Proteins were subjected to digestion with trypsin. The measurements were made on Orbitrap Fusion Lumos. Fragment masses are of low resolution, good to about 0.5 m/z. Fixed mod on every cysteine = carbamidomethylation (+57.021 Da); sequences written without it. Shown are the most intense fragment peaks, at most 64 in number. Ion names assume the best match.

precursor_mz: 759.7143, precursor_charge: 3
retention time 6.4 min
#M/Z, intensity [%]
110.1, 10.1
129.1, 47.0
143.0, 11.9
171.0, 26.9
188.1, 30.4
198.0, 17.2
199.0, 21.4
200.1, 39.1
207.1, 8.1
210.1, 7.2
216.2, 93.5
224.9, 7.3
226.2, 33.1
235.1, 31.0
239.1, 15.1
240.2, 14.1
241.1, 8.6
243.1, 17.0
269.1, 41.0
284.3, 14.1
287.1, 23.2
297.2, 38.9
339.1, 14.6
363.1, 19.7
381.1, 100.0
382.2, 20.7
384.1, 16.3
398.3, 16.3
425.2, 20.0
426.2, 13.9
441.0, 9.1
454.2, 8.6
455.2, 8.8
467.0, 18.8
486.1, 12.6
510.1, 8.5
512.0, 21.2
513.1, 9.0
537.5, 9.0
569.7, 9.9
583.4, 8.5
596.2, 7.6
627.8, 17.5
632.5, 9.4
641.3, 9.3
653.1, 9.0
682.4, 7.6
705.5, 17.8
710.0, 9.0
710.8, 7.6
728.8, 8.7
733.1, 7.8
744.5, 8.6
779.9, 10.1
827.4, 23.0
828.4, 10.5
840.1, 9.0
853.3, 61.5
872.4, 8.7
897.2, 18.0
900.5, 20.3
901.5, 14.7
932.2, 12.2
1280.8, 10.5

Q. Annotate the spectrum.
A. 381.1 is y3 | 216.2 is b2 | 853.3 is y17^2 | 129.1 is y1-H2O | 269.1 is b3-H2O | 188.1 is a2 | 287.1 is b3 | 827.4 is y7 | 199.0 is b2-NH3 | 382.2 is y3 M+1 | 363.1 is y3-H2O | 198.0 is b2-H2O | 284.3 is y2 | 486.1 is b5 | 932.2 is y19^2 | 1280.8 is y12 | 828.4 is y7 M+1 | 110.1 is Imm-H | 641.3 is y5 | 510.1 is y4 | 583.4 is y11-H2O^2

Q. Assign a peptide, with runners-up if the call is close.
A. NTAQASPAGAKPGIADSVMEPHK 99%

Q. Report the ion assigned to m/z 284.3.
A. At m/z 284.3 the ion is y2, which denotes the last 2 residues (HK), charge 1+.

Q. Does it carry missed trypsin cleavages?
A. Missed sites: 0.

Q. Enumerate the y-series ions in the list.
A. y2, y3, y4, y5, y7, y12, y17 and y19.